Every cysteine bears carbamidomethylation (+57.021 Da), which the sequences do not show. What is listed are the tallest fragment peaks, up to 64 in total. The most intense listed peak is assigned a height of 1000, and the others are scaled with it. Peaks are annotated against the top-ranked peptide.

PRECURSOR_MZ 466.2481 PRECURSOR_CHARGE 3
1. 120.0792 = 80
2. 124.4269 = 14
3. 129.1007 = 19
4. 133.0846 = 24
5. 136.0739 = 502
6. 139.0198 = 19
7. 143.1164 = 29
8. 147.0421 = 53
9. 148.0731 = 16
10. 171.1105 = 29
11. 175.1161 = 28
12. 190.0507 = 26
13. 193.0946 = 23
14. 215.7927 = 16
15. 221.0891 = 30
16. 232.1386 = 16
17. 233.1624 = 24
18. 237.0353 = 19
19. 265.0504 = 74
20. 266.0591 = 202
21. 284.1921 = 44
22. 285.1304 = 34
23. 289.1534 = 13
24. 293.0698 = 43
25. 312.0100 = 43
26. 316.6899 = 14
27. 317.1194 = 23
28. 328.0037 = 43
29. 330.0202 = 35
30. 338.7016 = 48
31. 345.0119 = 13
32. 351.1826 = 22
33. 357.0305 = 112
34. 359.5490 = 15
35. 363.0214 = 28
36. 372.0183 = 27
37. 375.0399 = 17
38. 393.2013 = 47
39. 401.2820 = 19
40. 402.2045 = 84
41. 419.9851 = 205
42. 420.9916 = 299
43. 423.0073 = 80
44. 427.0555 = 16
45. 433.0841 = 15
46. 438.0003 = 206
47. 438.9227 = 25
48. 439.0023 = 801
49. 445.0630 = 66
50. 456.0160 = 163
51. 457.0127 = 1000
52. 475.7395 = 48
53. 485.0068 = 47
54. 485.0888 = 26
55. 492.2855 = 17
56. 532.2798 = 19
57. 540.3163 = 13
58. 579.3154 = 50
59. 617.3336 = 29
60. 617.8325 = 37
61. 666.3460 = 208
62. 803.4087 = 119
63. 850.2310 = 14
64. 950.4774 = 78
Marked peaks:
175.12 → y1 +R
232.14 → y2 +G
492.29 → y4 +FI
579.32 → y5 +S
666.35 → y6 +S
803.41 → y7 +H
402.20 → y7^2
950.48 → y8 +F
475.74 → y8^2
532.28 → y9^2 +I
617.33 → y11^2 +GL
221.09 → b2 +YG
393.20 → y7-H2O^2
193.09 → a2
284.19 → int GLI
120.08 → immonium F
136.07 → immonium Y
617.83 → y11^2 13C
Rank 1: YGLIFHSSFIGR (0.90)
Calculated monoisotopic mass: 1395.7299 Da
Matched intensity: 26%
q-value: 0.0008
Neutral mass: 1395.722 Da
Order taken from the database: F9-I10

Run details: Sample details: organism: Nicotiana benthamiana. The proteins had been digested by trypsin. The instrument was Orbitrap Exploris 480, and the fragmentation method was HCD.